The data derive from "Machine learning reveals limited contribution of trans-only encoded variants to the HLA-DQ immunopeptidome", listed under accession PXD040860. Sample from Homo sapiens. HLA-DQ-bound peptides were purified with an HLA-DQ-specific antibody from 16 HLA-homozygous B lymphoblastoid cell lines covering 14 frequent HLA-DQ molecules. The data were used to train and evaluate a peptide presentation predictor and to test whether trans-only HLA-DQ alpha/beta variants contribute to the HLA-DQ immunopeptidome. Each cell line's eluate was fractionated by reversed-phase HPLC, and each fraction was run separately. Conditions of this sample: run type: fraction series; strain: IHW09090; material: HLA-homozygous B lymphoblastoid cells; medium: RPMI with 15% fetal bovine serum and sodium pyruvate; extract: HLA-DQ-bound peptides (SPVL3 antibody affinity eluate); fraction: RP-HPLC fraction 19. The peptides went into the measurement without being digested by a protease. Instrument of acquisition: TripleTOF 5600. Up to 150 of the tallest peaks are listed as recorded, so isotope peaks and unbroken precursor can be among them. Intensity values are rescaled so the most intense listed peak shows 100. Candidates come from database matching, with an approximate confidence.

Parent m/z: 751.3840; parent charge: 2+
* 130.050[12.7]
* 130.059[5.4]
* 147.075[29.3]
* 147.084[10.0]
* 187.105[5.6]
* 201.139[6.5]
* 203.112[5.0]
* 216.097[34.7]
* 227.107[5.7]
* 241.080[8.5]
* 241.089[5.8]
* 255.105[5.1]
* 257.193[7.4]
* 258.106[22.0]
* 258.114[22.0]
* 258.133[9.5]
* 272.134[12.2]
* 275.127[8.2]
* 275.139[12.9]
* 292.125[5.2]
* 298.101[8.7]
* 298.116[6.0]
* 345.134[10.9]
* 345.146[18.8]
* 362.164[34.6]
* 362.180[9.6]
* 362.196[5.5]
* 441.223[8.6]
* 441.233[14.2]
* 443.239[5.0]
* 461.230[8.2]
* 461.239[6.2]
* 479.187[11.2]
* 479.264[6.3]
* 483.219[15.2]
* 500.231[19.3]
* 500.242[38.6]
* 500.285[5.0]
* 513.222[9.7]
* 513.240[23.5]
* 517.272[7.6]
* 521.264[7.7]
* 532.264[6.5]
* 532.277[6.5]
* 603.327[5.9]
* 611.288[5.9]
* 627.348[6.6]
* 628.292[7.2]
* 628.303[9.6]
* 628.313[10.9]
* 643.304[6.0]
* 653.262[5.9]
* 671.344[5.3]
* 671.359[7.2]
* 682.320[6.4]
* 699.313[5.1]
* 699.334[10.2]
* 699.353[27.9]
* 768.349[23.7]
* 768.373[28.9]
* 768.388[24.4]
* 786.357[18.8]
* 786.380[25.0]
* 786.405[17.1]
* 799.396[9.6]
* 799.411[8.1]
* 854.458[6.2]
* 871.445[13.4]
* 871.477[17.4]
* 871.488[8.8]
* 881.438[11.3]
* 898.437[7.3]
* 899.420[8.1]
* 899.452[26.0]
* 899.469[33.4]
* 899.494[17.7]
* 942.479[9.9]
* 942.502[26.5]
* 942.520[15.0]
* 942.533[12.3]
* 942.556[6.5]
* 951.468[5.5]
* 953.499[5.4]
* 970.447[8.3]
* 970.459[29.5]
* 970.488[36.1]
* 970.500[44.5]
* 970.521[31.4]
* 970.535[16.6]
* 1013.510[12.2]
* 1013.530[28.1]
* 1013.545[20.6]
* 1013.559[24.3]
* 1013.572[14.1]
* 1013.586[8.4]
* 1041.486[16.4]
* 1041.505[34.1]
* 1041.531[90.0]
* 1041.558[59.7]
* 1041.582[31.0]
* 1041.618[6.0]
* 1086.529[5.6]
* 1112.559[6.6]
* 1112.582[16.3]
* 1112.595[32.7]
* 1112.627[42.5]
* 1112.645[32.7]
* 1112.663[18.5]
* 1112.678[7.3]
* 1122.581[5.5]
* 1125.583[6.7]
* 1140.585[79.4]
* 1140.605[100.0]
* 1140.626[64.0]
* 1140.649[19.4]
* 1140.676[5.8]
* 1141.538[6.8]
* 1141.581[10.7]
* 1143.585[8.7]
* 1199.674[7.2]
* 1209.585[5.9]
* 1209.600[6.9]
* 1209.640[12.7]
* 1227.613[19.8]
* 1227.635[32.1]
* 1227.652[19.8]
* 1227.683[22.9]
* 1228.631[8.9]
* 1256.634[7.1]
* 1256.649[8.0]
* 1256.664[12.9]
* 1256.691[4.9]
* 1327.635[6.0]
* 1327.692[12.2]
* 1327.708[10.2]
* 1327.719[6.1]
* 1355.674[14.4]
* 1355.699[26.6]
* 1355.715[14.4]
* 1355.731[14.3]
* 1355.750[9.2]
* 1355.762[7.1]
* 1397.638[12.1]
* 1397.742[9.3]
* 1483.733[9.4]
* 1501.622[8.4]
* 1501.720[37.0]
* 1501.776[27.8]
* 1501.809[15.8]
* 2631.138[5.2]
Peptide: RDLDQASLAAVSQQ
P(correct): 99%
Next best: n/a
Error: +0.1 ppm | Protein match: Talin-1 (TLN1, Q9Y490) | Residues: 1673-1686 | Species: Homo sapiens
Fragment annotation:
- y1, 147.08
- y2, 275.14
- y3, 362.16
- y4, 461.23
- y5, 532.26
- b2, 272.13
- b4, 500.24
- b5, 628.30
- b6, 699.33
- b7, 786.38
- b8, 899.45
- b9, 970.50
- b10, 1041.53
- b10^2, 521.26
- b11, 1140.61
- b12, 1227.64
- b13, 1355.70
- y1-NH3, 130.05
- y2-NH3, 258.11
- y3-NH3, 345.15
- y7-NH3, 699.35
- y8-NH3, 786.41
- y13-H2O, 1327.64
- b2-NH3, 255.11
- b4-NH3, 483.22
- b5-NH3, 611.29
- b6-NH3, 682.32
- b7-H2O, 768.37
- b8-H2O, 881.44
- b8-H2O^2, 441.22
- b11-H2O, 1122.58
- b12-H2O, 1209.64
- a6, 671.34
- a9, 942.50
- a10, 1013.53
- a11, 1112.60
- a13, 1327.69
- b12+i, 1228.63